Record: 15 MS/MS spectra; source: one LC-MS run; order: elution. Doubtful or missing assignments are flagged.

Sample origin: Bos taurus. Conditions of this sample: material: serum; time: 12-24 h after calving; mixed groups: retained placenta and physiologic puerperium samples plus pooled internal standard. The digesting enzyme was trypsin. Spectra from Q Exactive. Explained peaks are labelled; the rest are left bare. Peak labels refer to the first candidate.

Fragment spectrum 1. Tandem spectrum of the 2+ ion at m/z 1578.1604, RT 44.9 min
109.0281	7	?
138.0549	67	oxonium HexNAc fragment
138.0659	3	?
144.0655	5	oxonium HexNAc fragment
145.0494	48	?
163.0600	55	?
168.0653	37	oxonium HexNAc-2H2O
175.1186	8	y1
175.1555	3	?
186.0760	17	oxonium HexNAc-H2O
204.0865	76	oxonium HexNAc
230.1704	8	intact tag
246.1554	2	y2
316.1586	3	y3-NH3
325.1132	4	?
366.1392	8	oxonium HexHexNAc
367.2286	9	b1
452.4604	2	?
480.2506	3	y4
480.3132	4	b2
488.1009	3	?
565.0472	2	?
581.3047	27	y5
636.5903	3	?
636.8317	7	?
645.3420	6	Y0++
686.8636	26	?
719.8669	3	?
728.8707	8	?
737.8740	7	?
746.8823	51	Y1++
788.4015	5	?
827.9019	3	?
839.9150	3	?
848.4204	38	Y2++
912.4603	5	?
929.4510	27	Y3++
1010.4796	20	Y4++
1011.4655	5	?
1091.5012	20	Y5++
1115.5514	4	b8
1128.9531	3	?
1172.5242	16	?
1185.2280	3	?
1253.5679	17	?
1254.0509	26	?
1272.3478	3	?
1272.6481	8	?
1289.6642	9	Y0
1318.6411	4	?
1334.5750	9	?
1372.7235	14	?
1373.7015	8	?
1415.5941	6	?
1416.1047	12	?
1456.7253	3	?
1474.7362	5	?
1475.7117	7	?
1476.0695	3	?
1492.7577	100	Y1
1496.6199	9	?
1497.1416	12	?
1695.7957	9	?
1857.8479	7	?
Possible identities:
  [TMT6plex]-HLN[Glycan:HexNAc2Hex9]DTFSAR via the M+1 peak: highly likely, 90%
Modifications: a TMT 6/10/11-plex tag on the N-terminus and an N-glycan of composition HexNAc2Hex9 on N3
Intensity explained: 59%

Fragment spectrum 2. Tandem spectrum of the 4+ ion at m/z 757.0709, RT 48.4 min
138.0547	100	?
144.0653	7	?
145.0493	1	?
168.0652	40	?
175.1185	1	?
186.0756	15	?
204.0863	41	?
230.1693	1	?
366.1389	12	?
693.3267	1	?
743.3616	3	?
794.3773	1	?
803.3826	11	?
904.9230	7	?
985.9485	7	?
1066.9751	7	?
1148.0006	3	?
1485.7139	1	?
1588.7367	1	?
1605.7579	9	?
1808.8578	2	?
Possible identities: no confident match

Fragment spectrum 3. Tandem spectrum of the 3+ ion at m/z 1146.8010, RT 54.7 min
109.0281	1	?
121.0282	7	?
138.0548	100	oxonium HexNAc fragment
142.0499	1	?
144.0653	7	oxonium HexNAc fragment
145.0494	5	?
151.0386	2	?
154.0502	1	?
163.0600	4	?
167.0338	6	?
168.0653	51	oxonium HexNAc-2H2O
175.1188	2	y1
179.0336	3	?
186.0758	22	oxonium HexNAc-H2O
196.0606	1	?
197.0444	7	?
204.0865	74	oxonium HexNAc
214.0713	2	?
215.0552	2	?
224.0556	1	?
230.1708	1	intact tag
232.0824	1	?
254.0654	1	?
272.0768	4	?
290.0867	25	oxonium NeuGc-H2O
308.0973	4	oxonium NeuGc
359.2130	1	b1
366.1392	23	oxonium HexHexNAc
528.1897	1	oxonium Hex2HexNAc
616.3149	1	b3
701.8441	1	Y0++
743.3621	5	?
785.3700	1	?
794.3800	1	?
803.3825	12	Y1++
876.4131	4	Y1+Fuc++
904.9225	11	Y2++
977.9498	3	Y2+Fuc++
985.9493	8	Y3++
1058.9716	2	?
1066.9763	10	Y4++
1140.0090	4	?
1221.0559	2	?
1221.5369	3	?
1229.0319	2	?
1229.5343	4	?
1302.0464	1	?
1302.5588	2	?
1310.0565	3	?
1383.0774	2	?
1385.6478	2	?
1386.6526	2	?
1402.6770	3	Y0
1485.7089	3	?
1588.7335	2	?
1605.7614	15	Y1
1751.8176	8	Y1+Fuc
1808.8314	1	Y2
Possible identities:
  [TMT6plex]-EEQFN[Glycan:HexNAc3Hex6Fuc1NeuGc1]STYR via the M+1 peak: highly likely, 90%
Modifications: a TMT 6/10/11-plex tag on the N-terminus and an N-glycan of composition HexNAc3Hex6Fuc1NeuGc1 on N5
Intensity explained: 81%

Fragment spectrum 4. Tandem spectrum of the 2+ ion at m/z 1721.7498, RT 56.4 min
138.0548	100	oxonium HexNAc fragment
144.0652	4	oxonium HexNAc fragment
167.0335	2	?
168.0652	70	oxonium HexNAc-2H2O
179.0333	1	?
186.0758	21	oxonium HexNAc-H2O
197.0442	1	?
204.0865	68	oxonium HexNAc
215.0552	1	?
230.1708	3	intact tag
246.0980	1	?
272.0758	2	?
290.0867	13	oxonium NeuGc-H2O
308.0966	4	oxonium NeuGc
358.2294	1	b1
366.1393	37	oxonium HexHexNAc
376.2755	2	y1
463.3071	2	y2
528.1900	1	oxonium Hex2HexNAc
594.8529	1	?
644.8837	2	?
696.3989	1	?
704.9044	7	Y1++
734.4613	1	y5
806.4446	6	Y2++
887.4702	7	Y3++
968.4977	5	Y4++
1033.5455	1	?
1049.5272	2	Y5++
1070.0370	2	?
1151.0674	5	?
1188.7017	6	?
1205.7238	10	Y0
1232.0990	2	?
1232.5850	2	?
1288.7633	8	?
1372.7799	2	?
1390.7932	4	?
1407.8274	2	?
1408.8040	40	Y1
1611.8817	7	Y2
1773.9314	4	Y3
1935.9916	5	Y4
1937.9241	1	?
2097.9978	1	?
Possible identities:
  [TMT6plex]-QN[Glycan:HexNAc4Hex5NeuGc2]GTLSK[TMT6plex]: highly likely, 90%
Modifications: a TMT 6/10/11-plex tag on the N-terminus, an N-glycan of composition HexNAc4Hex5NeuGc2 on N2 and a TMT 6/10/11-plex tag on K7
Mass error: +1.3 ppm
Intensity explained: 89%

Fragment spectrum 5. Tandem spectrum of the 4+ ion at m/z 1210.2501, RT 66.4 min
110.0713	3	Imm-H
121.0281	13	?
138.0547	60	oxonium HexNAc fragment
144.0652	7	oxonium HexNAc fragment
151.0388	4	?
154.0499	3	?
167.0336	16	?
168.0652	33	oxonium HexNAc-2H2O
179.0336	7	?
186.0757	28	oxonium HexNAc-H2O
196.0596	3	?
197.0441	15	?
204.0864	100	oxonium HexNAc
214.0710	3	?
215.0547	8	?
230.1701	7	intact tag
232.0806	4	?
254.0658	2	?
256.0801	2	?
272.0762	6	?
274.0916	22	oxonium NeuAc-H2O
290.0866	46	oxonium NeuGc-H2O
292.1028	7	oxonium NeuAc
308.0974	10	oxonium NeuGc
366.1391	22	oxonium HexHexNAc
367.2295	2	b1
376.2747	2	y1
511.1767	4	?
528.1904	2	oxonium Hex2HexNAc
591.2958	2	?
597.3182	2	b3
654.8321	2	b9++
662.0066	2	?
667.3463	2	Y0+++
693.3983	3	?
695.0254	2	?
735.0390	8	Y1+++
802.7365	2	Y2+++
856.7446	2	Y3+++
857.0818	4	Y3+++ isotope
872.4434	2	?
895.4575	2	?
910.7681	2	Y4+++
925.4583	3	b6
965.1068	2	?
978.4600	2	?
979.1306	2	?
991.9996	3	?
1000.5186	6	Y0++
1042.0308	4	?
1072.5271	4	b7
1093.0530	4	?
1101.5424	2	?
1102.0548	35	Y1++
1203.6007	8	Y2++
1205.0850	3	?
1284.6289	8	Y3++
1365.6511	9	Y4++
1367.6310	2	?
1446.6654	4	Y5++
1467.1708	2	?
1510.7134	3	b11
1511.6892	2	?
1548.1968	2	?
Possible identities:
  [TMT6plex]-HTEQAEFHVSDN[Glycan:HexNAc4Hex7NeuAc2NeuGc1]K[TMT6plex] via the M+2 peak: highly likely, 90%
Modifications: a TMT 6/10/11-plex tag on the N-terminus, an N-glycan of composition HexNAc4Hex7NeuAc2NeuGc1 on N12 and a TMT 6/10/11-plex tag on K13
Intensity explained: 78%

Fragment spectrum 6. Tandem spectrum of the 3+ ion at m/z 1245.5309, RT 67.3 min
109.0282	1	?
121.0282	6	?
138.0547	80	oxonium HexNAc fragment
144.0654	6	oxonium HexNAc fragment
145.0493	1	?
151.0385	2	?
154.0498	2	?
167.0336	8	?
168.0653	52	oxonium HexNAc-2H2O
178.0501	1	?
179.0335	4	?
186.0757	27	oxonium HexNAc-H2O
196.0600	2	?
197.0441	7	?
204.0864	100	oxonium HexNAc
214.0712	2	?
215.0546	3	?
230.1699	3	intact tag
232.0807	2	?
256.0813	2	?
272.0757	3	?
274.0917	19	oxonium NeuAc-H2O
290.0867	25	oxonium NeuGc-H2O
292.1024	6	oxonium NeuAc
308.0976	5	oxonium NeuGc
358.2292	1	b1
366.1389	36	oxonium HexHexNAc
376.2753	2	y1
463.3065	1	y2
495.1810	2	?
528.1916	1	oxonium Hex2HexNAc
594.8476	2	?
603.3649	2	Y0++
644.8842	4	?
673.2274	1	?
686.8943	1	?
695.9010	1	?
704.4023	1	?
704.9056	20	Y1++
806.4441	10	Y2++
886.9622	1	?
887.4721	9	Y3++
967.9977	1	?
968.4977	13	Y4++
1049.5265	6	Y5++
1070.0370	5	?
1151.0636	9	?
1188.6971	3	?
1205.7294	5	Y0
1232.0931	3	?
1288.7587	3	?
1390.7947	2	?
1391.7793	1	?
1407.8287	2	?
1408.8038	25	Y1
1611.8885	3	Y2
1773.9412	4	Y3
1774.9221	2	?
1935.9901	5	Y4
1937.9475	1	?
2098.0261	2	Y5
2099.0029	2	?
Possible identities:
  [TMT6plex]-QN[Glycan:HexNAc4Hex5NeuAc1NeuGc2]GTLSK[TMT6plex] via the M+1 peak: highly likely, 90%
Modifications: a TMT 6/10/11-plex tag on the N-terminus, an N-glycan of composition HexNAc4Hex5NeuAc1NeuGc2 on N2 and a TMT 6/10/11-plex tag on K7
Intensity explained: 83%

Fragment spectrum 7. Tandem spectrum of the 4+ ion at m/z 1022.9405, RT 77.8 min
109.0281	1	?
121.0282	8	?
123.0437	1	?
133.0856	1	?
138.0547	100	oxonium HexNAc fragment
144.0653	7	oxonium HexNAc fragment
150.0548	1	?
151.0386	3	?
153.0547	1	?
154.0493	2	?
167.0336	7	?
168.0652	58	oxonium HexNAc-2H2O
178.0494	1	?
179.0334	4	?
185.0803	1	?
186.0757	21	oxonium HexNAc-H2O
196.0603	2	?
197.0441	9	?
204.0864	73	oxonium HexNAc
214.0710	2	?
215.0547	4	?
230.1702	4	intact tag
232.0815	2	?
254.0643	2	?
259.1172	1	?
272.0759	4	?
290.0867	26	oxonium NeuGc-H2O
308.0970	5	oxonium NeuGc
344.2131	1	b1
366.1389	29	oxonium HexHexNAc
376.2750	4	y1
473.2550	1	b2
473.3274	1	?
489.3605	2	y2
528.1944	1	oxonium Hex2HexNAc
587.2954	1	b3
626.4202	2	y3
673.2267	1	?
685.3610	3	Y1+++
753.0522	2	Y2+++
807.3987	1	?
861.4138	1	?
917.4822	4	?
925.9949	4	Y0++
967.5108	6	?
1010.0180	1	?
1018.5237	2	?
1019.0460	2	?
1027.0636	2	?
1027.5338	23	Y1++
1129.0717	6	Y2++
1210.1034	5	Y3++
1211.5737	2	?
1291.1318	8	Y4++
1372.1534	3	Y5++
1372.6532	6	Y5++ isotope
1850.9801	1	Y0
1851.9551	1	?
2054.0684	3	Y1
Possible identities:
  [TMT6plex]-NENFN[Glycan:HexNAc4Hex5NeuGc2]FTEHLK[TMT6plex] via the M+1 peak: highly likely, 90%
Modifications: a TMT 6/10/11-plex tag on the N-terminus, an N-glycan of composition HexNAc4Hex5NeuGc2 on N5 and a TMT 6/10/11-plex tag on K11
Intensity explained: 84%
Organism: Bos taurus

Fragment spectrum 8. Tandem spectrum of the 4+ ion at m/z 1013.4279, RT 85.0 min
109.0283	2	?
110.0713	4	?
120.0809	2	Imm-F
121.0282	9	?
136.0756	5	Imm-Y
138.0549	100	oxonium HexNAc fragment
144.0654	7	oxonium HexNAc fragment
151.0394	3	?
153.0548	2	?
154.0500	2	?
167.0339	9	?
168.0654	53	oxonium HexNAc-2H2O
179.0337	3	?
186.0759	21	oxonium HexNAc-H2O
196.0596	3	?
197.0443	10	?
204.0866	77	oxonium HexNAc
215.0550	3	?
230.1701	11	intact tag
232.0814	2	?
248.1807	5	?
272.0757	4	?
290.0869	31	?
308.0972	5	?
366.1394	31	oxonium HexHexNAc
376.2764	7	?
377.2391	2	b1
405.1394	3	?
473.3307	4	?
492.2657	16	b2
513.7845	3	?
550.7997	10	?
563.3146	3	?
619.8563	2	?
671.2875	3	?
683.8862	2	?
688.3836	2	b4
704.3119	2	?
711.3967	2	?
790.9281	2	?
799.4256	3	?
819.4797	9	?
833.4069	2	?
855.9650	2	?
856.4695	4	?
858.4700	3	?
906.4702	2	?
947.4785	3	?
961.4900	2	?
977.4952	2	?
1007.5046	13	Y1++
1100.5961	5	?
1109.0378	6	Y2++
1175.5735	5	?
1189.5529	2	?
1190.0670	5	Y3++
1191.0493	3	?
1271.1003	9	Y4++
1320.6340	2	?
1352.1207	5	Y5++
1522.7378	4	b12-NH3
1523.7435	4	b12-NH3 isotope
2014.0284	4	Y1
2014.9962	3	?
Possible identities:
  [TMT6plex]-FDPVTGEVNSTYPR plus an N-glycan near 2239 Da; its composition is open, taking the precursor as the M+1 isotope peak: highly likely, 90%

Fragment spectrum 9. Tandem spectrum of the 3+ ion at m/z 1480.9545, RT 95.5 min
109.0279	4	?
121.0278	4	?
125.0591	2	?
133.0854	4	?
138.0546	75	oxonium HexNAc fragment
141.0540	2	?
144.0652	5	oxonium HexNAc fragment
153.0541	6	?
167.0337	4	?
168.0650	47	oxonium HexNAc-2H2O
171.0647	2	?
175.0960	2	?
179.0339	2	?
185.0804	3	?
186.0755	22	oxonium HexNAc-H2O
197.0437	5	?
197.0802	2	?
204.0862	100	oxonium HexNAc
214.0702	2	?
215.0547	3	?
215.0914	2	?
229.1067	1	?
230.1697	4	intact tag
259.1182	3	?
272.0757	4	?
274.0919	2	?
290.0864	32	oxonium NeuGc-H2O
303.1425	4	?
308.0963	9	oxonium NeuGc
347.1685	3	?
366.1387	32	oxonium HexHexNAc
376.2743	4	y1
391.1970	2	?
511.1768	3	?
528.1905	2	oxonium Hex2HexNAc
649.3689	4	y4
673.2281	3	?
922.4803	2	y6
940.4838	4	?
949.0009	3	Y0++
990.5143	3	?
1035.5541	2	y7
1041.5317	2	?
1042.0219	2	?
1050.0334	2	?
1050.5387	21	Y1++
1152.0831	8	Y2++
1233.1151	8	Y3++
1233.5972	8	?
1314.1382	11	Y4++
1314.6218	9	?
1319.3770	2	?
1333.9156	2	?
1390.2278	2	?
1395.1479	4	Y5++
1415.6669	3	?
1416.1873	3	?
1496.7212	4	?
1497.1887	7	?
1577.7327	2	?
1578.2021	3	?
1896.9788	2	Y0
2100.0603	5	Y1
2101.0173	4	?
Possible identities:
  [TMT6plex]-N[Glycan:HexNAc4Hex5NeuGc3]SSLC[Carbamidomethyl]ALC[Carbamidomethyl]IGSEK[TMT6plex]: highly likely, 90%
Modifications: a TMT 6/10/11-plex tag on the N-terminus, an N-glycan of composition HexNAc4Hex5NeuGc3 on N1, carbamidomethylation on C5, carbamidomethylation on C8 and a TMT 6/10/11-plex tag on K13
Mass error: +0.9 ppm
Intensity explained: 75%
Organism: Bos taurus

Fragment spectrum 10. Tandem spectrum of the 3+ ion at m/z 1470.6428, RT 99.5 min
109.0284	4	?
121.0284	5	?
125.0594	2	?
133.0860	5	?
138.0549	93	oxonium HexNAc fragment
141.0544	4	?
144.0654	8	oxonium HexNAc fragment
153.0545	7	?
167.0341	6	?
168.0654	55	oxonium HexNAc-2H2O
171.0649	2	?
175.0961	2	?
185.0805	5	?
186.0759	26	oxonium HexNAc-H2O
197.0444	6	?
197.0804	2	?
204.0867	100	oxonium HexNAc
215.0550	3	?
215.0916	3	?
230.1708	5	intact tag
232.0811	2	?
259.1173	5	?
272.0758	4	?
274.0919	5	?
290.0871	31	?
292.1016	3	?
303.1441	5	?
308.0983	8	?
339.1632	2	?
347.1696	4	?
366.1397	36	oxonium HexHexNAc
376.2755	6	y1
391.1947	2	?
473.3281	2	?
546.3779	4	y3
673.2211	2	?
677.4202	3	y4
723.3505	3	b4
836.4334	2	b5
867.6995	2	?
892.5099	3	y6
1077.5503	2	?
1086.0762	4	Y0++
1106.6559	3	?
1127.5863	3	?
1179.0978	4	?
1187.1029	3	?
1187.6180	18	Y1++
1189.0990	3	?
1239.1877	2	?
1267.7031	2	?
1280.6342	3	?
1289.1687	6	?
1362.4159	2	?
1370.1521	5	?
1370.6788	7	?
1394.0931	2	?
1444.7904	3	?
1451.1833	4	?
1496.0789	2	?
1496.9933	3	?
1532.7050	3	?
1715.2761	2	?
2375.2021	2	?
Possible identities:
  [TMT6plex]-SNYELNDTLSQMGIK[TMT6plex], glycosylated (about 2239 Da of glycan, composition uncertain): highly likely, 90%

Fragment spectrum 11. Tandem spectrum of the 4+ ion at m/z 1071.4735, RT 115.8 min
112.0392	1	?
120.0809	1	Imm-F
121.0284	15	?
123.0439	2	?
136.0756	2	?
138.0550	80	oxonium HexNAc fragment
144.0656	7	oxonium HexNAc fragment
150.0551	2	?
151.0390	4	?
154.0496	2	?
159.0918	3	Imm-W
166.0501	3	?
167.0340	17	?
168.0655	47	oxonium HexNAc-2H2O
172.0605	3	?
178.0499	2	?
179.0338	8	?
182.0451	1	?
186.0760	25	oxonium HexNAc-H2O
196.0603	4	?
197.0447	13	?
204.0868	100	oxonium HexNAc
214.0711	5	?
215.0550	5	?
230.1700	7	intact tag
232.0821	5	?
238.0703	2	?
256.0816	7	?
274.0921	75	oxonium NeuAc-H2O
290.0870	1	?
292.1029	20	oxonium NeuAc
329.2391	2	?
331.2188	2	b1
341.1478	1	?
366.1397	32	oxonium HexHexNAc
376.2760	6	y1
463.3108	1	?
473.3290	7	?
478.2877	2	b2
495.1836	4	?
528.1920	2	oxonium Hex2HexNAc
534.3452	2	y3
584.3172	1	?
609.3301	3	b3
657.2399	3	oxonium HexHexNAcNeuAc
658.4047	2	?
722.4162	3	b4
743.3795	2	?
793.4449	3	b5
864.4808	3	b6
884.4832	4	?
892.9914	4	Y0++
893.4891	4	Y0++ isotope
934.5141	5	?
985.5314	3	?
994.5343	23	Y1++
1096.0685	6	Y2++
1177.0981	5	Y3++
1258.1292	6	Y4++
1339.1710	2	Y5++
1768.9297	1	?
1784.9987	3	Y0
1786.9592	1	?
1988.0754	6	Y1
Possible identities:
  [TMT6plex]-TFMLAASWN[Glycan:HexNAc4Hex5NeuAc3]GTK[TMT6plex] via the M+2 peak: highly likely, 90%
Modifications: a TMT 6/10/11-plex tag on the N-terminus, an N-glycan of composition HexNAc4Hex5NeuAc3 on N9 and a TMT 6/10/11-plex tag on K12
Intensity explained: 77%

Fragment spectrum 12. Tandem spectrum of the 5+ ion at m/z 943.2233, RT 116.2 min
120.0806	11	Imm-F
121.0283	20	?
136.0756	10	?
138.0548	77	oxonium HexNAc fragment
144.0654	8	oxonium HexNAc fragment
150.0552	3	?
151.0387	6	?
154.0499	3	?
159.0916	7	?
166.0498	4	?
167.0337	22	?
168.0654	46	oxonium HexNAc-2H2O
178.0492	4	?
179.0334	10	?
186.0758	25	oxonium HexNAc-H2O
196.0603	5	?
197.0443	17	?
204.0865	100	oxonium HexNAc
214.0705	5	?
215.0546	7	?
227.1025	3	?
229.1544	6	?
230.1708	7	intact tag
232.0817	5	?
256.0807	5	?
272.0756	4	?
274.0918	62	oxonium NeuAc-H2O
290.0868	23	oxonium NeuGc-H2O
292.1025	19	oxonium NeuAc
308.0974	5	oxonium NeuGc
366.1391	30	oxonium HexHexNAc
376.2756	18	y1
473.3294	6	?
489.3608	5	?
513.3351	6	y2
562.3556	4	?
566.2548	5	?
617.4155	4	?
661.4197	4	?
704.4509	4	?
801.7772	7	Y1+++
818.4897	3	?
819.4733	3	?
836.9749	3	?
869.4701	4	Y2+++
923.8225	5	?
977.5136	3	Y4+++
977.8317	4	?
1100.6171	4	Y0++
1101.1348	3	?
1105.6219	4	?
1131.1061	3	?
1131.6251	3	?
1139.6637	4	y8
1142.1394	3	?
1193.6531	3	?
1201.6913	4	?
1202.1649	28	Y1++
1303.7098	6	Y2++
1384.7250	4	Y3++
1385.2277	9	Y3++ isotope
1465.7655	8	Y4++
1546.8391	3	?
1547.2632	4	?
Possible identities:
  [TMT6plex]-GLGFN[Glycan:HexNAc4Hex5NeuAc2NeuGc1]LTELAEAEIHK[TMT6plex]: highly likely, 90%
Modifications: a TMT 6/10/11-plex tag on the N-terminus, an N-glycan of composition HexNAc4Hex5NeuAc2NeuGc1 on N5 and a TMT 6/10/11-plex tag on K16
Mass error: -2.8 ppm
Intensity explained: 70%
Organism: Bos taurus

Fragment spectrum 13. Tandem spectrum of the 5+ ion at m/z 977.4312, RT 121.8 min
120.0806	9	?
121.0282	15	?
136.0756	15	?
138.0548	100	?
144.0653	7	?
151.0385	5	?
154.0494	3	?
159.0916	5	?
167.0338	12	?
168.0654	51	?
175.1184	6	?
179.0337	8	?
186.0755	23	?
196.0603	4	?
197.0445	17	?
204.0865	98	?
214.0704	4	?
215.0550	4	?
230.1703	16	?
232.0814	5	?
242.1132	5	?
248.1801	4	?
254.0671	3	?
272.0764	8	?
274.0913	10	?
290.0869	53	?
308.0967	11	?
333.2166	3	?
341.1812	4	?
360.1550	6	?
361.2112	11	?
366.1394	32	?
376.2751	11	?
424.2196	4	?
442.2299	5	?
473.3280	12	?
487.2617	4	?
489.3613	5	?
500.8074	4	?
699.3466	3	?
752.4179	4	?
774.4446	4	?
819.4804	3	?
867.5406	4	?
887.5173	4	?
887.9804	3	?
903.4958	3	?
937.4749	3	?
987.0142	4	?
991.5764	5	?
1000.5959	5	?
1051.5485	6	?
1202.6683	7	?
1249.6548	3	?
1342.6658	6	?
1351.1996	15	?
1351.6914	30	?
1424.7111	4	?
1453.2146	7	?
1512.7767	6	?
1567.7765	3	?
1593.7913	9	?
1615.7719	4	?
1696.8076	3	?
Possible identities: unidentified

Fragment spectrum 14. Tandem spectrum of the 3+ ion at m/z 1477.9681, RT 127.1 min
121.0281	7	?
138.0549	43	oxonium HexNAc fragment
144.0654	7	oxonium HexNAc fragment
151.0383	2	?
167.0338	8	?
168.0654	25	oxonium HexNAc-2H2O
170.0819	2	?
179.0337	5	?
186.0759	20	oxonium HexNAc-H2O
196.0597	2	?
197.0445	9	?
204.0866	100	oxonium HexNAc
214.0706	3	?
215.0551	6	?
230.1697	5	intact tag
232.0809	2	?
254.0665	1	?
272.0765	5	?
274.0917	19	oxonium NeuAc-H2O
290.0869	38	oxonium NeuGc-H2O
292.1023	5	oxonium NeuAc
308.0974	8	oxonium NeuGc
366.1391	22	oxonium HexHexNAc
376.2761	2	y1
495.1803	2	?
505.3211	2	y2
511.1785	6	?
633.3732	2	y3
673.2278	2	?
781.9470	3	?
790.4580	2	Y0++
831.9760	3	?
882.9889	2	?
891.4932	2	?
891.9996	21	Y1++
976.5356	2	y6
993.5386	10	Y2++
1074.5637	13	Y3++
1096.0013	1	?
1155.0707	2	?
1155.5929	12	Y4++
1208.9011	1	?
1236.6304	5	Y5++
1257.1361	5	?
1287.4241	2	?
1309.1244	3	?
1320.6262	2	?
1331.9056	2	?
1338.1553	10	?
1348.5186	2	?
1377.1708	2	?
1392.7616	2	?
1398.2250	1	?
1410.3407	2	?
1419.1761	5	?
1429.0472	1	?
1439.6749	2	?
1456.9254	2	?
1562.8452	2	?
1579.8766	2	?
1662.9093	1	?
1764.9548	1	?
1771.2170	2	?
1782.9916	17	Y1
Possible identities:
  [TMT6plex]-FN[Glycan:HexNAc4Hex7NeuAc1NeuGc2]LTEIQEK[TMT6plex]: highly likely, 90%
Modifications: a TMT 6/10/11-plex tag on the N-terminus, an N-glycan of composition HexNAc4Hex7NeuAc1NeuGc2 on N2 and a TMT 6/10/11-plex tag on K9
Mass error: +3.8 ppm
Intensity explained: 75%

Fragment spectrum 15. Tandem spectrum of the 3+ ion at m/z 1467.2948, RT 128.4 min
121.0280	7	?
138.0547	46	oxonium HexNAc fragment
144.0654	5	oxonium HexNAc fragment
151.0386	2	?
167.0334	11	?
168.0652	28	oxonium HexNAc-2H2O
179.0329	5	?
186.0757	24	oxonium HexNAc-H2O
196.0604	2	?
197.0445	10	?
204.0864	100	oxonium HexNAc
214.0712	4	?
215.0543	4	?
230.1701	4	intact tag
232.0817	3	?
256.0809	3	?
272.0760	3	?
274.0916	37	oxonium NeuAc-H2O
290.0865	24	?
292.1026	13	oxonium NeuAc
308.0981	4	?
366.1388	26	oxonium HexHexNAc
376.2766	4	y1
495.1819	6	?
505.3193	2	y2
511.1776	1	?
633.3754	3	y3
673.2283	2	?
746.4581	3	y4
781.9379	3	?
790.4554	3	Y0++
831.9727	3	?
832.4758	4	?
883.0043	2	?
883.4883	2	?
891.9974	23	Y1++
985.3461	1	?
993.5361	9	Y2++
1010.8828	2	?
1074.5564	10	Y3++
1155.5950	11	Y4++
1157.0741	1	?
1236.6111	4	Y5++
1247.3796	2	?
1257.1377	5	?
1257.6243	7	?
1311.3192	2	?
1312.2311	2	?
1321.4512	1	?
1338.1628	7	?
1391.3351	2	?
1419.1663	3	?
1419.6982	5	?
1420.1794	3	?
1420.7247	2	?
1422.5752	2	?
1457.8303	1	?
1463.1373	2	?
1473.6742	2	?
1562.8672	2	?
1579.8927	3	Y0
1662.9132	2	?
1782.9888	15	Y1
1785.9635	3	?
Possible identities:
  [TMT6plex]-FNLTEIQEK[TMT6plex] carrying about 2820 Da of N-glycan of unsettled composition: highly likely, 90%